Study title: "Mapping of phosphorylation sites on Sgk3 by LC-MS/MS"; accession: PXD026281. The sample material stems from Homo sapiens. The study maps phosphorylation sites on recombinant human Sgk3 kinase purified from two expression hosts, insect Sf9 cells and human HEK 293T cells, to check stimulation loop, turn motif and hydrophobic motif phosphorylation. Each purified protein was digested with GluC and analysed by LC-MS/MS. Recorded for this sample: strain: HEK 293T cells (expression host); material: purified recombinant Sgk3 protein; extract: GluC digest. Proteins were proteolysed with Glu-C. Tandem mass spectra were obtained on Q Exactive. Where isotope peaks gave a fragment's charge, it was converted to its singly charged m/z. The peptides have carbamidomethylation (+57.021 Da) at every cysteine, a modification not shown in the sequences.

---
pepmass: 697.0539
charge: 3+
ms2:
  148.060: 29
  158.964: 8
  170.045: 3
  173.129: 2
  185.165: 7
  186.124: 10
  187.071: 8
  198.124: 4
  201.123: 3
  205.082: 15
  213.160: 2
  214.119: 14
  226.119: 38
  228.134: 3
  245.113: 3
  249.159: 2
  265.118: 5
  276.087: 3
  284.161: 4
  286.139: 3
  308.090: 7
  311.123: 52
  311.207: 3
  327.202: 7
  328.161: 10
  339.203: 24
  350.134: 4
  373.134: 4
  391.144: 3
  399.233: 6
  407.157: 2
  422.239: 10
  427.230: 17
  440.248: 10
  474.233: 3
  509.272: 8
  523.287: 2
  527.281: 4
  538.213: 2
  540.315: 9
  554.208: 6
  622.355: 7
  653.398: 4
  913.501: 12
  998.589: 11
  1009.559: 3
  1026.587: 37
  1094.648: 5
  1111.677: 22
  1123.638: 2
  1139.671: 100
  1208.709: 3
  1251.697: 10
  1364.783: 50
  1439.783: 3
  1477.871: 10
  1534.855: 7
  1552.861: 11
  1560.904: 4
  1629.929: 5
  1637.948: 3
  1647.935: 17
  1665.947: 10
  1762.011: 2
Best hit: KRLAACVNLIPQITSIYE (0.90)
PTMs: only the fixed ones; Molecular formula: C93H157N25O27S; Precursor error: -0.1 ppm; Matched intensity: 69%; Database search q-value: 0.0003; Protein match: Protein CutA (CUTA, O60888); Residues: 91-108; Order not shown by the fragments: K1-N8, P11-Q12, T14-S15
Peak assignments: {"y1": 148.060, "y2": 311.123, "b8": 913.501, "b9": 1026.587, "b10": 1139.671, "b12": 1364.783, "b13": 1477.871, "b15": 1665.947, "b9-NH3": 1009.559, "b14-H2O": 1560.904, "b15-H2O": 1647.935, "b16-NH3": 1762.011, "a9": 998.589, "a10": 1111.677, "a15": 1637.948, "internal SI-CO": 173.129, "internal VN-CO": 186.124, "internal PQ-CO": 198.124, "internal SI": 201.123, "internal VN": 214.119, "internal PQ": 226.119, "internal NL": 228.134, "internal VNL": 327.202, "internal IPQ": 339.203, "internal PQIT": 440.248, "internal PQITS": 527.281}